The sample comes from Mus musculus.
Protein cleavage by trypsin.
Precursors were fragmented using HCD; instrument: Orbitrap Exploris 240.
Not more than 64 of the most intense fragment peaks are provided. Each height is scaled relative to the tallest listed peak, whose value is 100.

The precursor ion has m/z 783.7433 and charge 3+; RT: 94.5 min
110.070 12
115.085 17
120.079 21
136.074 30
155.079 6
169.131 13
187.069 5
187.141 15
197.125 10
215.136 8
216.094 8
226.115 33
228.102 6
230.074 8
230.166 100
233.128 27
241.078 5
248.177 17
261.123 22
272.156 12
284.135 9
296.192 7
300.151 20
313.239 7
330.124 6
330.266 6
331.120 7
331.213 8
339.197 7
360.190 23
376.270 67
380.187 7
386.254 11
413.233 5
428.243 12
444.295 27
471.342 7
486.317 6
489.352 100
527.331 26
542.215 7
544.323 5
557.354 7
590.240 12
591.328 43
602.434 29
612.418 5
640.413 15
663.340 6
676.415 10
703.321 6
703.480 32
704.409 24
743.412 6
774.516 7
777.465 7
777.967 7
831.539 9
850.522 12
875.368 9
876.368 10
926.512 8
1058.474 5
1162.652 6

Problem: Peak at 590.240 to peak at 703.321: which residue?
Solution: The separation is 113.081, consistent with leucine or isoleucine (L/I) at residue mass 113.084.

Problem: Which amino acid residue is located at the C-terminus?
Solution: Lysine (K).

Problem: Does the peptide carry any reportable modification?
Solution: Yes, this peptide carries oxidation on M1 and a TMT 6/10/11-plex tag on K20.

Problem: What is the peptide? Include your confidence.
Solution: M[+15.9949]LVDDIGDVTITNDGATILK[+229.1629]
Estimated confidence: 99%

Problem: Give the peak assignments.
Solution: 376.270 [y1], 489.352 [y2], 602.434 [y3], 703.480 [y4], 774.516 [y5], 831.539 [y6], 261.123 [b2], 360.190 [b3], 590.240 [b5], 703.321 [b6], 875.368 [b8], 471.342 [y2-H2O], 197.125 [b2-CH4SO], 296.192 [b3-CH4SO], 233.128 [a2], 330.124 [int(VDD)], 331.120 [int(TND)], 230.166 [tag ion], 876.368 [b8+i]

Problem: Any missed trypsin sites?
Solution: Zero missed sites.

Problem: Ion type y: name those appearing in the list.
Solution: y1, y2, y3, y4, y5 and y6.

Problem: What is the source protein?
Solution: T-complex protein 1 subunit alpha (Tcp1, P11983), residues 44 to 63.